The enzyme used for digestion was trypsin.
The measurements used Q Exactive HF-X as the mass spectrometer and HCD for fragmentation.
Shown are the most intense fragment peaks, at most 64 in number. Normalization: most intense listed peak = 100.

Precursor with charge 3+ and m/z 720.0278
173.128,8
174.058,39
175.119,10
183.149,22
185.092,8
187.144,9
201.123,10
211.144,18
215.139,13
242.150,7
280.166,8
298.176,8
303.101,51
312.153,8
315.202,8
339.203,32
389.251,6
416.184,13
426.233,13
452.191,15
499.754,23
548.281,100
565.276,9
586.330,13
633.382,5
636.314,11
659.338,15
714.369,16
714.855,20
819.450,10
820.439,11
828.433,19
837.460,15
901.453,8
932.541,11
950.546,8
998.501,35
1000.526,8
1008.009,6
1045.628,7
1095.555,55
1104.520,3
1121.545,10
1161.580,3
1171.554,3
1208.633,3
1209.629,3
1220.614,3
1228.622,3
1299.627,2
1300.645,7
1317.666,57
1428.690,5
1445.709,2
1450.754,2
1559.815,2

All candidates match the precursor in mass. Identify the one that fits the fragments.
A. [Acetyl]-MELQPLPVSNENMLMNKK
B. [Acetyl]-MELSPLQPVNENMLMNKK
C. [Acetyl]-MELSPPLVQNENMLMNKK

B
For the b and y ions, the match counts are 6 for A, 10 for B and 7 for C.

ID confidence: 0.99
Labelled peaks: 174.058 is b1; 280.166 is int LSP-18; 298.176 is int LSP; 303.101 is b2; 339.203 is int PLQ; 389.251 is y3; 416.184 is b3; 426.233 is int SPLQ; 633.382 is y5; 659.338 is y11^2; 714.855 is y12-17^2; 828.433 is y14^2; 1104.520 is y9-17; 1121.545 is y9; 1220.614 is y10; 1300.645 is y11-17; 1317.666 is y11; 1428.690 is y12-17